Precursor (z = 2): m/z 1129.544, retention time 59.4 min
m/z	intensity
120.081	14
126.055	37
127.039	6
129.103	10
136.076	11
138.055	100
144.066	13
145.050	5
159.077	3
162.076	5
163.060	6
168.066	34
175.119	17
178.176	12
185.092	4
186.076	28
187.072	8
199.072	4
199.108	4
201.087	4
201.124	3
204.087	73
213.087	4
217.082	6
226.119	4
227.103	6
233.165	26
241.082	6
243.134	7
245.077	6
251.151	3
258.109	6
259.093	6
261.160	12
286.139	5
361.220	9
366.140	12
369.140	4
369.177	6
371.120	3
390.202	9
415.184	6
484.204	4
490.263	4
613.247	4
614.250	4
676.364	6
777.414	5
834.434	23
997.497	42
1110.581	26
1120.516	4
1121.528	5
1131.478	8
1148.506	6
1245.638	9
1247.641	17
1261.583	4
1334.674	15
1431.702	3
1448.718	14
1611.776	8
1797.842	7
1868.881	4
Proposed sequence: FIEAGQ[Deamidated]YNSHLYGTSVQ[Deamidated]SVR (prob. 98%)
Molecular formula: C100H148N26O34; Calculated monoisotopic mass: 2257.0651 Da; Explained intensity: 38%; Bond coverage: 15 of 19
Explained peaks: imm F (120.081), imm Y (136.076), y1 (175.119), a2 (233.165), int(EAG) (258.109), b2 (261.160), y3 (361.220), b3 (390.202), y4 (490.263), y6 (676.364), y7 (777.414), y8 (834.434), y9 (997.497), y10 (1110.581), b10-NH3 (1131.478), b10 (1148.506), y11 (1247.641), b11 (1261.583), y12 (1334.674), y13-NH3 (1431.702), y13 (1448.718), y14 (1611.776), y16 (1797.842), y17 (1868.881)

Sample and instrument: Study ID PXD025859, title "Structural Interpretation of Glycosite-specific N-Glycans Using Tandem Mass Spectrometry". Conditions of this sample: organism: Mus musculus; material: brain; treatment: sialidase. Digestion protease: trypsin. MS instrument: Orbitrap Fusion Lumos | fragmentation: HCD.